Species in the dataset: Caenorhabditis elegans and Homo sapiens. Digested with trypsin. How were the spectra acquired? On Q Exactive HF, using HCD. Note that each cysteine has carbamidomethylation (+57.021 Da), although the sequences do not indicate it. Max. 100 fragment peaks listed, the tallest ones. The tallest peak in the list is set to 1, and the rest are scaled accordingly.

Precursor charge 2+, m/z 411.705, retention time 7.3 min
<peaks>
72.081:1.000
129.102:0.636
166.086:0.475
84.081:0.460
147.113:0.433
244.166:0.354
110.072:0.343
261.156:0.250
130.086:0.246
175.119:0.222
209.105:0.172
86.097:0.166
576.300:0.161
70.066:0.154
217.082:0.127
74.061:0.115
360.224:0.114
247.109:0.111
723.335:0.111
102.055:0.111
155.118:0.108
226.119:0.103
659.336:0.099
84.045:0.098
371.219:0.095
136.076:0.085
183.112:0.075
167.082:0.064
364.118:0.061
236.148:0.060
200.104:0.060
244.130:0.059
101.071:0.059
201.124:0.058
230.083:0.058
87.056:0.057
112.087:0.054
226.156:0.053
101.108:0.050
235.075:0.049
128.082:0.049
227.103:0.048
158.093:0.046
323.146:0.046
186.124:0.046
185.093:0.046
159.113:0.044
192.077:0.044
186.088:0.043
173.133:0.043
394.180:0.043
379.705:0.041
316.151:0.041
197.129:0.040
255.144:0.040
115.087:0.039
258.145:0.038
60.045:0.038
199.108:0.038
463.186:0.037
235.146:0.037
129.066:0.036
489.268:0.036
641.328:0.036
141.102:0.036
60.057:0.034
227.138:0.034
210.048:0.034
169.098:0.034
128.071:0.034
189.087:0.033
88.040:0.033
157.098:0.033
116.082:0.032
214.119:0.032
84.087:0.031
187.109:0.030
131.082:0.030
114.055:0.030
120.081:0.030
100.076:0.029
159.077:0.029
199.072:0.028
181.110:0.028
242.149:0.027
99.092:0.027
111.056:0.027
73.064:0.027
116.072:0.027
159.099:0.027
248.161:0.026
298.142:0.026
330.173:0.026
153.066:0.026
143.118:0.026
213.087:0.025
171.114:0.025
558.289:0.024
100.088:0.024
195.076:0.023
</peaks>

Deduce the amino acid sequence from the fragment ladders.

The precursor at m/z 411.705 with charge 2+ has a neutral mass of 821.395 Da.

y ions in order from the C-terminus, measured from water plus a proton (19.018):
y1 147.113: +128.095 = K
y2 261.156: +114.043 = N
y3 360.224: +99.068 = V
y4 489.268: +129.044 = E
y5 576.300: +87.032 = S
y6 723.335: +147.035 = M(+15.99)
Whole peptide (MH+) minus the last y ion: 99.07 = V

b series, N-terminal residue first, counted from a proton (1.007):
b2 247.109: +246.102 = a gap, perhaps M(+15.99) + V
b4 463.186: +216.077 = a gap, perhaps D + T, or E + S
Last b ion to whole peptide (MH+, less water): 341.21 = residues not identified by this step

With a calculated mass of 821.395 Da, VM(ox)SEVNK is the matched peptide.

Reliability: very strong
Fragment ions: 60.045: Imm-S, 72.081: Imm-V, 84.045: Imm-E-H2O, 84.081: Imm-K-NH3, 87.056: Imm-N, 101.108: Imm-K, 102.055: Imm-E, 129.102: y1-H2O, 130.086: y1-NH3, 147.113: y1, 183.112: b2-CH4SO, 244.130: y2-NH3, 247.109: b2, 261.156: y2, 298.142: int(SEV-H2O), 316.151: int(SEV), 360.224: y3, 364.118: int(M(ox)SE), 379.705: precursor-CH4SO++, 463.186: b4, 489.268: y4, 558.289: y5-H2O, 576.300: y5, 659.336: y6-CH4SO, 723.335: y6